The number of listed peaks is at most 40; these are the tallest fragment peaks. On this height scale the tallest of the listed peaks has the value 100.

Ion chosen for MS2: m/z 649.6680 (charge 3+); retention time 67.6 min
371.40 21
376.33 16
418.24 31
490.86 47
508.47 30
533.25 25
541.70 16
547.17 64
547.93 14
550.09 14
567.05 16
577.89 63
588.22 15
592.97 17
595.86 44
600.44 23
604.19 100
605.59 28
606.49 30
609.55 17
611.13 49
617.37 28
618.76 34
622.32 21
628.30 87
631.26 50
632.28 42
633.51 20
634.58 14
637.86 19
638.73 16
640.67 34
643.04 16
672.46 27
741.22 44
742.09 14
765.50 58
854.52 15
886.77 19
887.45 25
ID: [+229.1629]-RNAFMMLIHADQDR
Confidence: 0.99
Lower-ranked matches: none
Modified residues: a TMT 6/10/11-plex tag on the N-terminus | Elemental formula: C80[13C]4H136N25[15N]O23S2 | Theoretical neutral mass: 1945.9818 Da | Precursor error: +0.2 ppm | Intensity explained: 38% | Cleavages seen: 8 of 13 | Protein: Coatomer subunit beta (COPB1, P53618) | Location: 191-204 | Residues the ladder does not order: R1-M5, Q12-D13
Interpreted peaks: y(6)^2 at 371.40; y(3) at 418.24; b(6)^2 at 490.86; y(4) at 533.25; b(7)^2 at 547.17; y(9)^2 at 550.09; y(5) at 604.19; b(9)^2 at 672.46; y(6) at 741.22; y(6) iso1 at 742.09; b(11)^2 at 765.50; y(7) at 854.52; b(13)^2 at 886.77

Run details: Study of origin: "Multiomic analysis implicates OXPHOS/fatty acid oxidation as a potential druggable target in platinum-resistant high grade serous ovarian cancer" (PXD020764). The biological material was derived from Homo sapiens. Experimental condition: material: cells; health: high grade serous ovarian cancer; extract: acetyl-lysine peptide enrichment (acetylome); multiplexed conditions: cell line pairs (platinum-sensitive and resistant), carboplatin 8 h, 24 h or vehicle, plus bridge channel. The digestion used trypsin. The instrument was Orbitrap Fusion, and the fragmentation method was CID. Fragment m/z values are accurate only to about 0.5.